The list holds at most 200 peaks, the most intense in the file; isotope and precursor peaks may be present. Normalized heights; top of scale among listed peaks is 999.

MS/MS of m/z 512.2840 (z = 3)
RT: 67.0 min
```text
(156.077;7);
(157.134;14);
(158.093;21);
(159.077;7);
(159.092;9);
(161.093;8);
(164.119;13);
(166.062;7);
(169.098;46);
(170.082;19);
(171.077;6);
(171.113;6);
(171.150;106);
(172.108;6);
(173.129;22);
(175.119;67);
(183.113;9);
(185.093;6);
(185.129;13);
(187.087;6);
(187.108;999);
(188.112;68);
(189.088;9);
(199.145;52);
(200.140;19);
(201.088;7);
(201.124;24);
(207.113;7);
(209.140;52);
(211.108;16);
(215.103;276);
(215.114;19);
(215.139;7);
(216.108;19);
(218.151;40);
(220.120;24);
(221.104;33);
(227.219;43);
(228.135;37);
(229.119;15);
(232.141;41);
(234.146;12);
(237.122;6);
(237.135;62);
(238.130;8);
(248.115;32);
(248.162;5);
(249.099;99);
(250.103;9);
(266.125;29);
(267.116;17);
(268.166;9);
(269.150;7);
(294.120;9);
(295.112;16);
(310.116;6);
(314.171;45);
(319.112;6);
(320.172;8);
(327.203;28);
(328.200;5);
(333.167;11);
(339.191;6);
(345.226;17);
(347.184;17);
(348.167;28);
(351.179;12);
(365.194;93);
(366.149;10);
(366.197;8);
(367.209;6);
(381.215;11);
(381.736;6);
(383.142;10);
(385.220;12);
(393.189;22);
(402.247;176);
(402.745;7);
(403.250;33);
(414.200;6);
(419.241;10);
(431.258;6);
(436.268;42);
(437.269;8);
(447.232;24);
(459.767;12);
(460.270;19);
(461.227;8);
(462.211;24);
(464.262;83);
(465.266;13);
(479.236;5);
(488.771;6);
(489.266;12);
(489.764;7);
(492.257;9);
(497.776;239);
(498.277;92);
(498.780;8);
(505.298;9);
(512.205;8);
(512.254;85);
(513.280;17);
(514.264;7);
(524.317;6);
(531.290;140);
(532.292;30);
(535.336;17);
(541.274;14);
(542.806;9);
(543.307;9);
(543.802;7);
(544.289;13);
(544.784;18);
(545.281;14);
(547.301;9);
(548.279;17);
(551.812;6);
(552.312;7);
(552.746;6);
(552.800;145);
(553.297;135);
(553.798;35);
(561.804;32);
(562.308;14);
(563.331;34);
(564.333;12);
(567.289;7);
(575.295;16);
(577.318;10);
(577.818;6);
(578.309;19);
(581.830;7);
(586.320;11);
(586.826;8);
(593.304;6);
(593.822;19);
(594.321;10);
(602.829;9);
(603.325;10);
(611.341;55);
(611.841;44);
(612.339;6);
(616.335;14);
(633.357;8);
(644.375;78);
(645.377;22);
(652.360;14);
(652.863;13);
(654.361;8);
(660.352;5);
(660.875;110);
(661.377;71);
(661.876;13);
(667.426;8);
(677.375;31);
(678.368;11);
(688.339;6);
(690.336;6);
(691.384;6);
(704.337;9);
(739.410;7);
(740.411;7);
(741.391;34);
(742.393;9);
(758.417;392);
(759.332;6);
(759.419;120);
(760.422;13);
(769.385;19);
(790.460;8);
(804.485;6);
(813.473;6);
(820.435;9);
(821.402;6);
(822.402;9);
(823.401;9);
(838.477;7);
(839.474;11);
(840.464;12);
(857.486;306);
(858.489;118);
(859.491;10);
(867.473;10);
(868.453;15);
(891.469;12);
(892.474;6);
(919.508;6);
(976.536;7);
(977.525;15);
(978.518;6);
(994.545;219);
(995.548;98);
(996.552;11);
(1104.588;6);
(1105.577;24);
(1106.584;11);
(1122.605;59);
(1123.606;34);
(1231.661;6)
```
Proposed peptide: DVVVQHVNIEGLGR
Posterior probability: 0.99
Theoretical neutral mass: 1533.8263 Da | Matched intensity: 76% | Backbone bonds with an ion: 12 of 13 | Source protein: Sorting and assembly machinery component 50 homolog B (samm50b, Q5U3I0) | Location: 44-57 | Protein's organism: Danio rerio | Measured neutral mass: 1533.830 Da | Order taken from the database: D1-V2
Fragment assignments: y1-NH3 (158.093); int GL (171.113); int VV-CO (171.150); y1 (175.119); a2 (187.108); a2 isotope (188.112); int VV (199.145); int VQ-CO (200.140); int HV-CO (209.140); b2 (215.103); y2-NH3 (215.114); b2 isotope (216.108); int VQ (228.135); y2 (232.141); int HV (237.135); int QH-CO (238.130); int QH (266.125); b3 (314.171); int VVQ (327.203); y3-NH3 (328.200); y3 (345.226); int HVN (351.179); int VQH (365.194); int VQH isotope (366.197); y4-NH3 (385.220); y4 (402.247); y4 isotope (403.250); int NIEG (414.200); int VVQH (464.262); int VVQH isotope (465.266); int QHVN (479.236); y9-H2O^2 (488.771); y9-NH3^2 (489.266); y9-NH3^2 isotope (489.764); y9^2 (497.776); y9^2 isotope (498.277); y9^2 2nd isotope (498.780); y5-NH3 (514.264); y5 (531.290); y5 isotope (532.292); y10-H2O^2 (552.800); y10-H2O^2 isotope (553.297); y10-H2O^2 2nd isotope (553.798); y10^2 (561.804); y10^2 isotope (562.308); y11-NH3^2 (602.829); y11-NH3^2 isotope (603.325); y11^2 (611.341); y11^2 isotope (611.841); y11^2 2nd isotope (612.339); y6 (644.375); y6 isotope (645.377); b12^2 (652.360); b12^2 isotope (652.863); b6-H2O (660.352); y12^2 (660.875); y12^2 isotope (661.377); y12^2 2nd isotope (661.876); y7-NH3 (741.391); y7-NH3 isotope (742.393); y7 (758.417); y7 isotope (759.419); y7 2nd isotope (760.422); y8-H2O (839.474); y8-NH3 (840.464); y8 (857.486); y8 isotope (858.489); y8 2nd isotope (859.491); b8 (891.469); b8 isotope (892.474); y9-H2O (976.536); y9-NH3 (977.525); y9 (994.545); y9 isotope (995.548); y9 2nd isotope (996.552); y10-H2O (1104.588); y10-NH3 (1105.577); y10-NH3 isotope (1106.584); y10 (1122.605); y10 isotope (1123.606)

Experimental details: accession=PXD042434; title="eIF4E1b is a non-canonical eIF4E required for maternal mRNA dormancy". The sample originates from Danio rerio. Protease for the digest: trypsin. MS2 fragmentation method: HCD.